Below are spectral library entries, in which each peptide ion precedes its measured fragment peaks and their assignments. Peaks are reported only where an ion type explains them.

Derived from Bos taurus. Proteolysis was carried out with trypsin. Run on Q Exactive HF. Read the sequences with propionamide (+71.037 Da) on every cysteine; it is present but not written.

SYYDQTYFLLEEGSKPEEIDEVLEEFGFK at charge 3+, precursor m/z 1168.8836
mass_to_charge:251.102; i:78; id:b(2)
mass_to_charge:279.098; i:13; id:int YD
mass_to_charge:294.181; i:8; id:y(2)
mass_to_charge:351.202; i:19; id:y(3)
mass_to_charge:356.147; i:7; id:int PEE
mass_to_charge:407.156; i:18; id:int YDQ
mass_to_charge:414.166; i:15; id:b(3)
mass_to_charge:498.273; i:31; id:y(4)
mass_to_charge:508.205; i:11; id:int YDQT
mass_to_charge:529.193; i:16; id:b(4)
mass_to_charge:627.311; i:22; id:y(5)
mass_to_charge:740.287; i:9; id:b(6)-H2O
mass_to_charge:756.356; i:24; id:y(6)
mass_to_charge:758.304; i:8; id:b(6)
mass_to_charge:840.903; i:9; id:y(14)++
mass_to_charge:869.442; i:30; id:y(7)
mass_to_charge:903.353; i:7; id:b(7)-H2O
mass_to_charge:904.943; i:8; id:y(15)++
mass_to_charge:968.508; i:18; id:y(8)
mass_to_charge:976.981; i:13; id:y(17)++
mass_to_charge:1032.481; i:8; id:y(18)-H2O++
mass_to_charge:1041.494; i:17; id:y(18)++
mass_to_charge:1097.028; i:11; id:y(19)-H2O++
mass_to_charge:1097.542; i:32; id:y(9)
mass_to_charge:1106.017; i:21; id:y(19)++
mass_to_charge:1162.572; i:39; id:y(20)++
mass_to_charge:1212.577; i:23; id:y(10)
mass_to_charge:1219.109; i:31; id:y(21)++
mass_to_charge:1292.635; i:40; id:y(22)++
mass_to_charge:1325.659; i:13; id:y(11)
mass_to_charge:1326.659; i:13; id:y(11) isotope
mass_to_charge:1374.190; i:30; id:y(23)++
mass_to_charge:1416.178; i:7; id:y(24)-NH3++
mass_to_charge:1424.687; i:37; id:y(24)++
mass_to_charge:1454.697; i:10; id:y(12)
mass_to_charge:1480.203; i:15; id:y(25)-NH3++
mass_to_charge:1488.721; i:12; id:y(25)++
mass_to_charge:1537.727; i:8; id:y(26)-NH3++
mass_to_charge:1546.232; i:21; id:y(26)++
mass_to_charge:1546.729; i:49; id:y(26)++ isotope
mass_to_charge:1619.250; i:8; id:y(27)-NH3++
mass_to_charge:1627.753; i:18; id:y(27)++
mass_to_charge:1680.799; i:100; id:y(14)
mass_to_charge:1808.884; i:8; id:y(15)
mass_to_charge:1952.966; i:12; id:y(17)
ID confidence: 99%

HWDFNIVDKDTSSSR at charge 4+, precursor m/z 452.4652
mass_to_charge:159.091; i:17; id:Imm-W
mass_to_charge:175.118; i:27; id:y(1)
mass_to_charge:244.128; i:12; id:int DK
mass_to_charge:324.145; i:24; id:b(2)
mass_to_charge:349.182; i:27; id:y(3)
mass_to_charge:390.694; i:28; id:y(7)++
mass_to_charge:421.162; i:18; id:b(3)-H2O
mass_to_charge:436.215; i:21; id:y(4)
mass_to_charge:439.174; i:33; id:b(3)
mass_to_charge:448.206; i:49; id:y(8)++
mass_to_charge:497.742; i:63; id:y(9)++
mass_to_charge:537.264; i:51; id:y(5)
mass_to_charge:586.238; i:44; id:b(4)
mass_to_charge:652.287; i:100; id:y(6)
mass_to_charge:700.281; i:53; id:b(5)
ID confidence: 99%

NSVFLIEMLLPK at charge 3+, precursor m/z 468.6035
mass_to_charge:102.055; i:24; id:Imm-E
mass_to_charge:104.053; i:19; id:Imm-M
mass_to_charge:120.081; i:28; id:Imm-F
mass_to_charge:129.102; i:17; id:y(1)-H2O
mass_to_charge:130.086; i:7; id:y(1)-NH3
mass_to_charge:147.113; i:15; id:y(1)
mass_to_charge:202.082; i:6; id:b(2)
mass_to_charge:217.136; i:7; id:int ML-CO
mass_to_charge:226.154; i:14; id:y(2)-H2O
mass_to_charge:243.135; i:8; id:int IE
mass_to_charge:244.165; i:100; id:y(2)
mass_to_charge:245.131; i:7; id:int ML
mass_to_charge:247.144; i:8; id:int VF
mass_to_charge:261.090; i:10; id:int EM
mass_to_charge:261.160; i:6; id:int FL
mass_to_charge:283.141; i:14; id:b(3)-H2O
mass_to_charge:301.152; i:31; id:b(3)
mass_to_charge:356.165; i:10; id:int IEM-H2O
mass_to_charge:357.248; i:13; id:y(3)
mass_to_charge:374.173; i:11; id:int IEM
mass_to_charge:448.218; i:19; id:b(4)
mass_to_charge:543.287; i:13; id:b(5)-H2O
mass_to_charge:601.372; i:18; id:y(5)
mass_to_charge:730.416; i:31; id:y(6)
ID confidence: 99%